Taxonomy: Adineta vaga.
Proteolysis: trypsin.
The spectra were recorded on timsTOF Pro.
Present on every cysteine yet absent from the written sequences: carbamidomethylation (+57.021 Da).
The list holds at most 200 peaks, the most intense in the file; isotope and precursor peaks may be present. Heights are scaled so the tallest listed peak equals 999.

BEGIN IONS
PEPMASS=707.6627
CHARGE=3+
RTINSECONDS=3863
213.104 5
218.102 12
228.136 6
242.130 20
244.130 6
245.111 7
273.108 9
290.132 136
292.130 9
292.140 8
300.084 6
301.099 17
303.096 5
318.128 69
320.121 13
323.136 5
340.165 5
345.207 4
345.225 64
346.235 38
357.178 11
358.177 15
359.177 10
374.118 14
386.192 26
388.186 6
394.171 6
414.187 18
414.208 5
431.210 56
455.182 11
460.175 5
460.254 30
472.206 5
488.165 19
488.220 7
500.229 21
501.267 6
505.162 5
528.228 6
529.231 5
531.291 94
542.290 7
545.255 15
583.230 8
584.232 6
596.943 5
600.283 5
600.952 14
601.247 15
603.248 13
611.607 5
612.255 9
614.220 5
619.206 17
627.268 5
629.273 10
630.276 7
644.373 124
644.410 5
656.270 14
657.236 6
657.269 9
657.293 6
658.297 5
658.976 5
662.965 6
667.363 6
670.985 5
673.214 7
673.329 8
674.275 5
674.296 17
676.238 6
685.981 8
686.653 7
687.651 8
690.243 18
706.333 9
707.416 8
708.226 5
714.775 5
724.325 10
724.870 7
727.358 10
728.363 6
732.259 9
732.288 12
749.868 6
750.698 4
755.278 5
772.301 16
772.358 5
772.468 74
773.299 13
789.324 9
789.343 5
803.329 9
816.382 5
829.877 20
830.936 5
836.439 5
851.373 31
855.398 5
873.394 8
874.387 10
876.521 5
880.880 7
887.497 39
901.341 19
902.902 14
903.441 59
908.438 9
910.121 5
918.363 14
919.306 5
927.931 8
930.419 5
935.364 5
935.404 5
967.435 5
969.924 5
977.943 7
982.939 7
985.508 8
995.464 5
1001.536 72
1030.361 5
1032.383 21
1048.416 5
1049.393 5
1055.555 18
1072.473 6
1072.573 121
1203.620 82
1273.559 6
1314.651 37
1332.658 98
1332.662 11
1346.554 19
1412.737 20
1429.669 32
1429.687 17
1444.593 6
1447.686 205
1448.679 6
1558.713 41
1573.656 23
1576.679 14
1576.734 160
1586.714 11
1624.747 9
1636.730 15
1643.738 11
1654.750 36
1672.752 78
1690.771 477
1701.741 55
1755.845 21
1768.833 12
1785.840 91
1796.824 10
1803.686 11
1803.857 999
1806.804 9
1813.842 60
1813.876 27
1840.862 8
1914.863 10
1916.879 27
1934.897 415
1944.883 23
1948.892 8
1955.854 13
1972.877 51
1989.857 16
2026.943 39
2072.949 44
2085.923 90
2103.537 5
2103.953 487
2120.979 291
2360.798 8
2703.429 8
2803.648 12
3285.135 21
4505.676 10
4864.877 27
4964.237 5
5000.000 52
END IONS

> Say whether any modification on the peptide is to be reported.
Nope.

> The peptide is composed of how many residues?
The peptide has 18 residues.

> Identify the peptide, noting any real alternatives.
WMLNEDEMANDKLADGIR
Probability: 0.99

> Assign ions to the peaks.
345.225 y(3); 460.254 y(4); 531.291 y(5); 644.373 y(6); 772.468 y(7); 887.497 y(8); 1001.536 y(9); 501.267 y(9)++; 1072.573 y(10); 1203.620 y(11); 1332.658 y(12); 1447.686 y(13); 1576.734 y(14); 1690.771 y(15); 1803.857 y(16); 1934.897 y(17); 318.128 b(2); 431.210 b(3); 545.255 b(4); 674.296 b(5); 789.324 b(6); 918.363 b(7); 1055.555 y(10)-NH3; 1314.651 y(12)-H2O; 1429.669 y(13)-H2O; 1558.713 y(14)-H2O; 1672.752 y(15)-H2O; 1785.840 y(16)-H2O; 1916.879 y(17)-H2O; 528.228 b(4)-NH3; 772.301 b(6)-NH3; 901.341 b(7)-NH3; 1032.383 b(8)-NH3; 1573.656 b(13)-NH3; 1643.738 b(14)-H2O; 290.132 a(2); 2120.979 prec; 228.136 int LN; 244.130 int DK; 357.178 int LNE; 359.177 int MLN; 374.118 int EDE; 472.206 int LNED; 488.165 int NEDE; 488.220 int MLNE; 505.162 int EDEM; 773.299 b(6)-NH3 isotope; 1448.679 y(13) isotope

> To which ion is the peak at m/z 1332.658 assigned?
The peak at m/z 1332.658 is assigned to y(12), which represents the last 12 residues (EMANDKLADGIR), charge 1+.

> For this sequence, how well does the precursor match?
Calc. m/z 707.6628, error -0.2 ppm.

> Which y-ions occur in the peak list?
y3, y4, y5, y6, y7, y8, y9, y10, y11, y12, y13, y14, y15, y16 and y17.